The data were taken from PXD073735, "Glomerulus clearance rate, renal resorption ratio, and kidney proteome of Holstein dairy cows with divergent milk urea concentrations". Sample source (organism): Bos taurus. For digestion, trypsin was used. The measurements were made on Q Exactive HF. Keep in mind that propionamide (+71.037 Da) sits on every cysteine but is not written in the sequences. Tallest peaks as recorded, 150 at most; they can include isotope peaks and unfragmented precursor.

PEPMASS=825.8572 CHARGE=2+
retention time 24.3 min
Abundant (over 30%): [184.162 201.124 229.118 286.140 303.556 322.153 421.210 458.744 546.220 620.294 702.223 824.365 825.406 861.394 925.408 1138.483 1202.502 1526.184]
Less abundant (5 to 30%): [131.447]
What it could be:
* VEGYNYTGM[Oxidation]GNSTNK | high, 90%
Calculated mass: 1649.6992 Da
Precursor mass error: +0.4 ppm
Share of listed intensity explained: 46%
Bonds covered: 5 of 14
Organism: Bos taurus
Order not shown by the fragments: V1-E2, Y4-Y6, T7-M9, G10-N11, S12-K15
Fragment matches: 201.124 = a2 | 229.118 = b2 | 286.140 = b3 | 546.220 = b5-NH3 | 620.294 = y6 | 925.408 = y9 | 1138.483 = b11-CH4SO | 1202.502 = b11